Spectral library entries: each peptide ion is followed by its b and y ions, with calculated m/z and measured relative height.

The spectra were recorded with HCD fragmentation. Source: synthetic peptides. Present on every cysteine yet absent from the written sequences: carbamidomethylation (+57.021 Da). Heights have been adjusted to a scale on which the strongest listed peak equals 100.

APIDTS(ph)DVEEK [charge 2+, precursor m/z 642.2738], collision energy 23
(147.113 10) <y(1)>
(169.097 23) <b(2)>
(276.155 20) <y(2)>
(282.181 16) <b(3)>
(397.208 13) <b(4)>
(504.266 6) <y(4)>
(558.229 15) <y(9)^2+>
(606.755 100) <y(10)^2+>
(780.281 6) <b(7)>
(887.339 12) <y(7)>
(1002.366 46) <y(8)>
(1008.392 12) <b(9)>
(1115.450 31) <y(9)>
(1137.435 10) <b(10)>

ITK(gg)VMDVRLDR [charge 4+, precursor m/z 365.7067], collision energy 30
(175.119 13) <y(1)>
(215.139 3) <b(2)>
(329.703 100) <y(5)^2+>
(344.197 2) <b(5)^2+>
(387.217 11) <y(6)^2+>
(403.230 4) <y(3)>
(452.737 24) <y(7)^2+>
(502.271 50) <y(8)^2+>
(623.340 4) <y(9)^2+>
(658.399 1) <y(5)>

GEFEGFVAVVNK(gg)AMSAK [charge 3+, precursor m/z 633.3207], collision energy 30
(147.113 16) <y(1)>
(187.071 89) <b(2)>
(218.150 9) <y(2)>
(305.182 34) <y(3)>
(334.140 64) <b(3)>
(375.202 34) <y(6)^2+>
(432.224 12) <y(7)^2+>
(436.222 21) <y(4)>
(463.182 5) <b(4)>
(481.758 18) <y(8)^2+>
(507.260 34) <y(5)>
(531.292 15) <y(9)^2+>
(566.811 25) <y(10)^2+>
(616.345 24) <y(11)^2+>
(689.879 13) <y(12)^2+>
(718.390 54) <y(13)^2+>
(749.397 21) <y(6)>
(782.911 25) <y(14)^2+>
(837.378 5) <b(8)>
(856.445 23) <y(15)^2+>
(863.440 80) <y(7)>
(962.509 100) <y(8)>
(1061.577 57) <y(9)>
(1132.614 78) <y(10)>
(1231.683 15) <y(11)>
(1435.773 4) <y(13)>

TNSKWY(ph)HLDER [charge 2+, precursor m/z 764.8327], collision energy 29
(175.119 20) <y(1)>
(216.098 14) <b(2)>
(303.130 5) <b(3)>
(304.162 100) <y(2)>
(419.188 12) <y(3)>
(431.225 7) <b(4)>
(532.273 12) <y(4)>
(549.724 5) <y(7)^2+>
(613.771 21) <y(8)^2+>
(617.304 12) <b(5)>
(657.287 50) <y(9)^2+>
(669.331 20) <y(5)>
(714.309 13) <y(10)^2+>
(860.334 10) <b(6)>
(912.361 39) <y(6)>
(997.393 4) <b(7)>
(1098.440 72) <y(7)>
(1110.477 11) <b(8)>
(1225.504 56) <b(9)>
(1226.535 17) <y(8)>
(1313.567 10) <y(9)>

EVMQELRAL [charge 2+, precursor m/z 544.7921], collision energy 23
(132.102 23) <y(1)>
(203.139 32) <y(2)>
(229.118 47) <b(2)>
(359.240 35) <y(3)>
(360.159 6) <b(3)>
(365.216 21) <y(6)^2+>
(430.737 77) <y(7)^2+>
(443.726 8) <b(7)^2+>
(472.324 53) <y(4)>
(479.245 11) <b(8)^2+>
(480.271 5) <y(8)^2+>
(488.217 5) <b(4)>
(601.367 76) <y(5)>
(617.260 6) <b(5)>
(729.425 70) <y(6)>
(860.466 100) <y(7)>
(886.445 7) <b(7)>

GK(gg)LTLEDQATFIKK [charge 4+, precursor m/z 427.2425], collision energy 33
(147.113 71) <y(1)>
(257.653 13) <b(4)^2+>
(268.184 5) <y(4)^2+>
(275.208 100) <y(2)>
(300.167 74) <b(2)>
(318.708 16) <y(5)^2+>
(354.226 5) <y(6)^2+>
(388.292 50) <y(3)>
(398.224 10) <y(10)^3+>
(413.251 73) <b(3)>
(418.255 17) <y(7)^2+>
(475.769 33) <y(8)^2+>
(514.298 39) <b(4)>
(535.360 65) <y(4)>
(540.290 38) <y(9)^2+>
(596.832 36) <y(10)^2+>
(627.382 15) <b(5)>
(636.408 94) <y(5)>
(647.356 9) <y(11)^2+>
(707.445 89) <y(6)>
(756.425 6) <b(6)>
(835.504 26) <y(7)>
(950.531 60) <y(8)>
(1079.573 46) <y(9)>
(1192.657 6) <y(10)>

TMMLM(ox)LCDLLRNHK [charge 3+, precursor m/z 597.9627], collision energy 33
(147.113 47) <y(1)>
(233.095 99) <b(2)>
(284.172 8) <y(2)>
(364.136 13) <b(3)>
(390.746 6) <y(6)^2+>
(398.215 9) <y(3)>
(528.274 15) <y(8)^2+>
(554.316 15) <y(4)>
(584.816 29) <y(9)^2+>
(624.255 4) <b(5)>
(658.334 52) <y(10)^2+>
(667.400 7) <y(5)>
(714.876 53) <y(11)^2+>
(737.339 4) <b(6)>
(780.396 100) <y(12)^2+>
(845.917 7) <y(13)^2+>
(895.511 12) <y(7)>
(1055.542 20) <y(8)>
(1168.625 18) <y(9)>

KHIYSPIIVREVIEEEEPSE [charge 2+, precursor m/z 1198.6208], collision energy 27
(235.092 7) <y(2)>
(266.161 13) <b(2)>
(332.145 32) <y(3)>
(379.245 14) <b(3)>
(461.188 5) <y(4)>
(542.309 10) <b(4)>
(629.341 15) <b(5)>
(719.273 2) <y(6)>
(774.967 4) <b(13)^2+>
(839.477 7) <b(7)>
(848.316 3) <y(7)>
(904.009 8) <b(15)^2+>
(952.561 3) <b(8)>
(961.400 3) <y(8)>
(968.531 19) <b(16)^2+>
(1033.052 100) <b(17)^2+>
(1081.578 6) <b(18)^2+>
(1125.094 9) <b(19)^2+>
(1134.573 32) <y(19)^2+>

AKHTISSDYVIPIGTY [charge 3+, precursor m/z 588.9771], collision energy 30
(182.081 100) <y(1)>
(200.139 2) <b(2)>
(283.129 26) <y(2)>
(337.198 1) <b(3)>
(340.150 8) <y(3)>
(420.714 21) <b(8)^2+>
(438.246 4) <b(4)>
(502.246 33) <b(9)^2+>
(550.287 18) <y(5)>
(551.330 5) <b(5)>
(551.780 52) <b(10)^2+>
(608.322 49) <b(11)^2+>
(638.362 3) <b(6)>
(656.848 23) <b(12)^2+>
(663.371 3) <y(6)>
(713.390 4) <b(13)^2+>
(725.394 2) <b(7)>
(741.901 7) <b(14)^2+>
(792.425 7) <b(15)^2+>
(840.421 11) <b(8)>
(1003.484 15) <b(9)>
(1102.553 29) <b(10)>
(1215.637 38) <b(11)>

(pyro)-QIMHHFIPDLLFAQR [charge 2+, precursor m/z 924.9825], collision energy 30
(175.119 13) <y(1)>
(303.178 2) <y(2)>
(374.215 6) <y(3)>
(493.223 47) <b(4)>
(521.283 7) <y(4)>
(608.303 1) <b(10)^2+>
(630.282 49) <b(5)>
(634.367 5) <y(5)>
(664.845 1) <b(11)^2+>
(678.875 16) <y(11)^2+>
(747.451 32) <y(6)>
(777.350 46) <b(6)>
(812.924 2) <y(13)^2+>
(890.434 48) <b(7)>
(959.531 100) <y(8)>
(1072.615 36) <y(9)>
(1102.514 7) <b(9)>
(1215.598 2) <b(10)>
(1219.683 48) <y(10)>
(1328.682 2) <b(11)>
(1356.742 27) <y(11)>
(1475.750 1) <b(12)>
(1546.787 1) <b(13)>
(1674.846 1) <b(14)>

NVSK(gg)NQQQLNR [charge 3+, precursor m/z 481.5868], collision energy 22
(175.119 2) <y(1)>
(214.119 15) <b(2)>
(265.656 2) <y(4)^2+>
(289.162 10) <y(2)>
(301.151 8) <b(3)>
(329.685 3) <y(5)^2+>
(393.199 5) <b(6)^2+>
(393.714 4) <y(6)^2+>
(402.246 19) <y(3)>
(450.736 6) <y(7)^2+>
(457.228 5) <b(7)^2+>
(521.257 3) <b(8)^2+>
(530.305 26) <y(4)>
(571.805 22) <y(8)^2+>
(615.321 100) <y(9)^2+>
(657.331 3) <b(5)>
(658.363 13) <y(5)>
(664.855 10) <y(10)^2+>
(785.390 4) <b(6)>
(900.465 4) <y(7)>
(913.449 2) <b(7)>

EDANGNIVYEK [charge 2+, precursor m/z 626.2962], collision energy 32
(147.113 35) <y(1)>
(245.077 33) <b(2)>
(276.155 34) <y(2)>
(316.114 7) <b(3)>
(430.157 2) <b(4)>
(439.219 100) <y(3)>
(538.287 61) <y(4)>
(601.221 2) <b(6)>
(651.371 24) <y(5)>
(714.305 1) <b(7)>
(765.414 13) <y(6)>
(822.436 58) <y(7)>
(936.479 34) <y(8)>
(1007.516 25) <y(9)>
(1122.543 4) <y(10)>

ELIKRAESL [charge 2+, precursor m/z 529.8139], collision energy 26
(132.102 12) <y(1)>
(219.134 38) <y(2)>
(243.134 58) <b(2)>
(352.208 8) <y(6)^2+>
(356.218 12) <b(3)>
(408.751 71) <y(7)^2+>
(420.751 33) <b(7)^2+>
(464.267 50) <b(8)^2+>
(465.293 50) <y(8)^2+>
(575.315 38) <y(5)>
(640.414 8) <b(5)>
(703.410 92) <y(6)>
(711.451 8) <b(6)>
(816.494 100) <y(7)>

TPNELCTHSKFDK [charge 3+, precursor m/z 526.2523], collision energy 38
(147.113 100) <y(1)>
(199.108 59) <b(2)>
(262.140 91) <y(2)>
(313.151 23) <b(3)>
(381.201 24) <y(6)^2+>
(409.208 100) <y(3)>
(431.725 15) <y(7)^2+>
(442.193 11) <b(4)>
(511.740 75) <y(8)^2+>
(537.303 29) <y(4)>
(568.282 54) <y(9)^2+>
(624.335 97) <y(5)>
(632.803 38) <y(10)^2+>
(689.825 94) <y(11)^2+>
(738.351 9) <y(12)^2+>
(761.394 74) <y(6)>
(862.442 68) <y(7)>
(1022.472 83) <y(8)>
(1135.556 47) <y(9)>